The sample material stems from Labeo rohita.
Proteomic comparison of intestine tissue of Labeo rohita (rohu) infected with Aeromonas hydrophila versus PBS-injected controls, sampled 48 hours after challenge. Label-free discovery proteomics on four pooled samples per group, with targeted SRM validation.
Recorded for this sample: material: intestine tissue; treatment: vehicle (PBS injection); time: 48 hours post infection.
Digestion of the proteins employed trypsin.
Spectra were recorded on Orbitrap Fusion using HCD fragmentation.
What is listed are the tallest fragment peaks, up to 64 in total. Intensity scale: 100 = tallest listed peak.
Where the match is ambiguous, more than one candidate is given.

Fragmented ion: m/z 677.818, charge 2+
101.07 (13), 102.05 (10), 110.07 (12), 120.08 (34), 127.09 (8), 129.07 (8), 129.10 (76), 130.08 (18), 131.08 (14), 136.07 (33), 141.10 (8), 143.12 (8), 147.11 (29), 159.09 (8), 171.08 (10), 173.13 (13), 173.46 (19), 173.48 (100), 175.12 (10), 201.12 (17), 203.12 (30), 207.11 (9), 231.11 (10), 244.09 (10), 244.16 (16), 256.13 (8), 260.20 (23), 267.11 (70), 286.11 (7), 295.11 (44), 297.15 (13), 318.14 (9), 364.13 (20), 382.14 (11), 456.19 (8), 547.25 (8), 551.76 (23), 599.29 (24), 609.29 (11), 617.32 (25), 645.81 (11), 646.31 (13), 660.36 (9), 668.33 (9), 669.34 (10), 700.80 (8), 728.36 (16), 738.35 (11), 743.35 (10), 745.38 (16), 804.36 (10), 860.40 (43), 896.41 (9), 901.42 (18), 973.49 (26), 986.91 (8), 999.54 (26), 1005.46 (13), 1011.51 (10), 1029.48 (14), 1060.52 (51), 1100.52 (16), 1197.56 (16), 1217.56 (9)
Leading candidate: M[Oxidation]FSIDQGNGEIK (very high, 99%)
Share of listed intensity explained: 46%
Observed mass: 1353.621 Da
Stretches of unproven order: M1-F2, G7-E10
Peak annotations: Q immonium = 101.07, E immonium = 102.05, F immonium = 120.08, y1-H2O+ = 129.10, y1-NH3+ = 130.08, y1+ = 147.11, b2-CH4SO+ = 231.11, y2+ = 260.20, a2+ = 267.11, b2+ = 295.11, b3-CH4SO+ = 318.14, b3-H2O+ = 364.13, b3+ = 382.14, y6+ = 617.32, parent-CH4SO++ = 645.81, y7-NH3+ = 728.36, y7+ = 745.38, y8+ = 860.40, y9+ = 973.49, y10+ = 1060.52